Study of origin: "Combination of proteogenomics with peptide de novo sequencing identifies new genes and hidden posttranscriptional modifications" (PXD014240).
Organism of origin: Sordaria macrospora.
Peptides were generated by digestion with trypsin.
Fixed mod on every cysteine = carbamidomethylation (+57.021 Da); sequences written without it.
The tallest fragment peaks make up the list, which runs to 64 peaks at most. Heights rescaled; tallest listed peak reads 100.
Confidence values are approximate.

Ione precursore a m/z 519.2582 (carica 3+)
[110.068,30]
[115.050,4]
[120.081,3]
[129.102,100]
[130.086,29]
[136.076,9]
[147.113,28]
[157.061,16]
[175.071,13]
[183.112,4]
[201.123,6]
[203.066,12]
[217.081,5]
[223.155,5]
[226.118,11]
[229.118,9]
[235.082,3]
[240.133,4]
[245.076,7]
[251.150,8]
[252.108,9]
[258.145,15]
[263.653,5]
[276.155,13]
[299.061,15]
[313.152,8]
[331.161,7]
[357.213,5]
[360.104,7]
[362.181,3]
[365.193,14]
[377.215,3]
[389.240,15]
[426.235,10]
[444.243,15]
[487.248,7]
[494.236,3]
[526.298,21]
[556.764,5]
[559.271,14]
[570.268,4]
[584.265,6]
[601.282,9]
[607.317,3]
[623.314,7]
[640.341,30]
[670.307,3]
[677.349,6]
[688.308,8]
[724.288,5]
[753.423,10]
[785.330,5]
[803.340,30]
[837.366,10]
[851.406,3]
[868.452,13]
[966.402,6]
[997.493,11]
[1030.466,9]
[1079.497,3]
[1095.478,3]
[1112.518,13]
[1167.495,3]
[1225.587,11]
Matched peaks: 147.11 y1 +K, 276.16 y2 +E, 389.24 y3 +I, 526.30 y4 +H, 263.65 y4^2+, 640.34 y5 +N, 753.42 y6 +L, 377.22 y6^2+, 868.45 y7 +D, 997.49 y8 +E, 1112.52 y9 +D, 556.76 y9^2+, 677.35 y11^2+ +KL, 203.07 b2 +SD, 331.16 b3 +K, 444.24 b4 +L, 559.27 b5 +D, 688.31 b6 +E, 803.34 b7 +D, 1030.47 b9 +LN, 584.27 b10^2+ +H, 129.10 y1-H2O, 130.09 y1-NH3, 258.15 y2-H2O, 623.31 y5-NH3, 313.15 b3-H2O, 426.24 b4-H2O, 670.31 b6-H2O, 785.33 b7-H2O, 175.07 a2, 201.12 int(LD-CO), 217.08 int(DE-CO), 223.16 int(HI-CO), 229.12 int(LD), 245.08 int(DE), 251.15 int(HI), 252.11 int(NH), 357.21 int(DKL), 360.10 int(DED), 365.19 int(LNH), 494.24 int(NHIE), 110.07 immonium H
Proposed peptide: SDKLDEDLNHIEK, confident
Calculated mass: 1554.7526 Da
Intensity explained: 81%
Bonds covered: 11 of 12
Protein's organism: Sordaria macrospora
Stretches of unproven order: S1-D2